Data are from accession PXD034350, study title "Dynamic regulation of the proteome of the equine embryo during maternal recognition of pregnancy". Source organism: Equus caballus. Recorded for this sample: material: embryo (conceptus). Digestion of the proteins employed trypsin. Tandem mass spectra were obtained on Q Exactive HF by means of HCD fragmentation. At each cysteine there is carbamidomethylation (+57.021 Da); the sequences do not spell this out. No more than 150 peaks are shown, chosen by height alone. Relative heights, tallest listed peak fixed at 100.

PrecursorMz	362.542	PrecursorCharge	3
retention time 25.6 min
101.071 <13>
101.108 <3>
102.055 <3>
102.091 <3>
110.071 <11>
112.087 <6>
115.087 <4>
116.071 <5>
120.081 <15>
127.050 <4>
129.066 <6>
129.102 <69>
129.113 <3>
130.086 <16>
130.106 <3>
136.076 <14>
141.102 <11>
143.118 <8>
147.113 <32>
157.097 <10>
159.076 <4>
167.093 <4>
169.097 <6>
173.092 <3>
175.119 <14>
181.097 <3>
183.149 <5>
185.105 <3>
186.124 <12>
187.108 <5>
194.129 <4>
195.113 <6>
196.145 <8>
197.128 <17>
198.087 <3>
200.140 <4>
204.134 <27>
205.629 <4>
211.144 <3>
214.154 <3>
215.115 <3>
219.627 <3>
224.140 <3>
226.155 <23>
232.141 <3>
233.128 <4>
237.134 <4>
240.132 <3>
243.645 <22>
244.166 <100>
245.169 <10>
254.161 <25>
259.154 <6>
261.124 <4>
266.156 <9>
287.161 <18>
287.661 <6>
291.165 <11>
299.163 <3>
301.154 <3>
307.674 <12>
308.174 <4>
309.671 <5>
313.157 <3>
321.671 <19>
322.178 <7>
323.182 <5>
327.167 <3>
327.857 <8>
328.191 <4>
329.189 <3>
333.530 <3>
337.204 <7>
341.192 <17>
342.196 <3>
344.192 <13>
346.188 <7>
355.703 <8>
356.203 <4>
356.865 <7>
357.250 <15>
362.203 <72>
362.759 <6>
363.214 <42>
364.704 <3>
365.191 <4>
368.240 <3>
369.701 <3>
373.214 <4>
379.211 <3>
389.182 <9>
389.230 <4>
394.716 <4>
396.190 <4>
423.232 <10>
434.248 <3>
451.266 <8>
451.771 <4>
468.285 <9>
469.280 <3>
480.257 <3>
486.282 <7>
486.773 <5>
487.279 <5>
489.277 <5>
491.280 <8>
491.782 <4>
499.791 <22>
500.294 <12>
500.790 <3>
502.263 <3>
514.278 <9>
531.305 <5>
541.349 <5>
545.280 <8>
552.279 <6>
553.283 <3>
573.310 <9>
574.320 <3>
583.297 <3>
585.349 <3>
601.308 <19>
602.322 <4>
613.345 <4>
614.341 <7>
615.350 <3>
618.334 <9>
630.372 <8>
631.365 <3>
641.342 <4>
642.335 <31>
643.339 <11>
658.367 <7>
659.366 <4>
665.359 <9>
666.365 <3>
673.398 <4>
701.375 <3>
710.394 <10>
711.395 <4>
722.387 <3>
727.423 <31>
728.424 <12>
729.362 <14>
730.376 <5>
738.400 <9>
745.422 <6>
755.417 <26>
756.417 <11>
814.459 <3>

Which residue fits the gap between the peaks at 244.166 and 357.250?
The spacing comes out at 113.084. That corresponds to leucine or isoleucine (L/I), residue mass 113.084.

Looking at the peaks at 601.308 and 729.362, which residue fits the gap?
gap=128.054; residue=glutamine (Q); residue mass=128.059

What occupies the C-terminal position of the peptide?
K, lysine.

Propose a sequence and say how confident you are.
- SPRPYQLPK	0.99

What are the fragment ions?
m/z 147.113: y(1)
m/z 244.166: y(2)
m/z 357.250: y(3)
m/z 745.422: y(6)
m/z 373.214: y(6)++
m/z 451.266: y(7)++
m/z 499.791: y(8)++
m/z 333.530: y(8)+++
m/z 341.192: b(3)
m/z 219.627: b(4)++
m/z 601.308: b(5)
m/z 301.154: b(5)++
m/z 729.362: b(6)
m/z 365.191: b(6)++
m/z 129.102: y(1)-H2O
m/z 130.086: y(1)-NH3
m/z 226.155: y(2)-H2O
m/z 468.285: y(4)-NH3
m/z 364.704: y(6)-NH3++
m/z 491.280: y(8)-NH3++
m/z 583.297: b(5)-H2O
m/z 157.097: a(2)
m/z 573.310: a(5)
m/z 701.375: a(6)
m/z 356.865: parent-NH3+++
m/z 389.182: int. PYQ
m/z 502.263: int. PYQL
m/z 514.278: int. PRPY
m/z 545.280: int. RPYQ
m/z 642.335: int. PRPYQ
m/z 755.417: int. PRPYQL
m/z 101.071: immonium Q
m/z 101.108: immonium K
m/z 112.087: immonium R-NH3
m/z 129.113: immonium R
m/z 136.076: immonium Y
m/z 130.106: y(1)-H2O iso1
m/z 245.169: y(2) iso1
m/z 342.196: b(3) iso1
m/z 451.771: y(7)++ iso1
m/z 491.782: y(8)-NH3++ iso1
m/z 500.294: y(8)++ iso1
m/z 643.339: int. PRPYQ iso1
m/z 756.417: int. PRPYQL iso1